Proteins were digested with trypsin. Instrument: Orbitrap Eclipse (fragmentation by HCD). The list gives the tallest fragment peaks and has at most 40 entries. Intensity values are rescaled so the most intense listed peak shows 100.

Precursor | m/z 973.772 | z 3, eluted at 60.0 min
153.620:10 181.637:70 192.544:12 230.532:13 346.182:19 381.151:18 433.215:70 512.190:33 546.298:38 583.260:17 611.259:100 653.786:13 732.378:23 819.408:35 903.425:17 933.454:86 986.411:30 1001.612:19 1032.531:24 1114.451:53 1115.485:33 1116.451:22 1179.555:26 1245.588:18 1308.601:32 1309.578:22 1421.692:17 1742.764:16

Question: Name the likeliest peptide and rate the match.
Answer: DAGHMVPYDQPEASLEM(+15.99)VNSWISGNR
ID confidence: 0.99
Also possible: none

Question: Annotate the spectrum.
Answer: 346.182: y3; 381.151: b4; 433.215: y4; 512.190: b5; 546.298: y5; 611.259: b6; 732.378: y6; 819.408: y7; 903.425: y16++; 933.454: y8; 986.411: b9; 1114.451: b10; 1179.555: y10; 1308.601: y11; 1421.692: y12

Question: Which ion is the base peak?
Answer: That peak, m/z 611.259, is b6: the first 6 residues (DAGHMV), charge 1+.

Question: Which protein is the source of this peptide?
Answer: Vacuolar serine-type carboxypeptidase ATG42 (ATG42, P38109), residues 471 to 496.